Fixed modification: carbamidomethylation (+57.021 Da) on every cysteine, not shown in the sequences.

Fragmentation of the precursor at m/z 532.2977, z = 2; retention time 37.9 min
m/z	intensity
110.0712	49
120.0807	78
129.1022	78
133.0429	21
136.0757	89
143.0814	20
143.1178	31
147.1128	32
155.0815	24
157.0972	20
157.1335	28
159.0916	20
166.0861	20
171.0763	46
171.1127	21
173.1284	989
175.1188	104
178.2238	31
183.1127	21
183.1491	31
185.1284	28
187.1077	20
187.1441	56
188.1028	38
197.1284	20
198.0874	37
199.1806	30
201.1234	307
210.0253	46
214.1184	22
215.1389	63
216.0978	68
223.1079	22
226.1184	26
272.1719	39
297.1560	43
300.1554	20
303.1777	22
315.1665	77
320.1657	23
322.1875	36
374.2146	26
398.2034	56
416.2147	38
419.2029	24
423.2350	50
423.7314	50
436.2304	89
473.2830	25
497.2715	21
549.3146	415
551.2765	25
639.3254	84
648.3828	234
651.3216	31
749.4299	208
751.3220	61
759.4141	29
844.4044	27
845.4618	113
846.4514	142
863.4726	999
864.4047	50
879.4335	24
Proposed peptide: TVNTVINFR (confident, 99%)
PTMs: none
Formula: C47H78N14O14
Precursor mass error: -1.3 ppm
Explained intensity: 76%
Bond coverage: 7 of 8
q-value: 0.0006
Species: Homo sapiens
Precursor neutral mass: 1062.581 Da
Ion assignments: y1 = 175.1188 | y2 = 322.1875 | y3 = 436.2304 | y4 = 549.3146 | y5 = 648.3828 | y6 = 749.4299 | y7 = 863.4726 | b2 = 201.1234 | b3 = 315.1665 | b4 = 416.2147 | y3-NH3 = 419.2029 | y7-H2O = 845.4618 | y7-NH3 = 846.4514 | y7-H2O^2+ = 423.2350 | y7-NH3^2+ = 423.7314 | b2-H2O = 183.1127 | b3-H2O = 297.1560 | b4-H2O = 398.2034 | b5-H2O = 497.2715 | a2 = 173.1284 | int(NT-CO) = 188.1028 | int(NT-H2O) = 198.0874 | int(VN) = 214.1184 | int(NT) = 216.0978 | imm(F) = 120.0807

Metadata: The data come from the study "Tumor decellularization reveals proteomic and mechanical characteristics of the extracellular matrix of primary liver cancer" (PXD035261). Sample organism: Homo sapiens. Proteins were proteolysed with trypsin. Fragmentation by HCD; spectra measured on Orbitrap Fusion Lumos.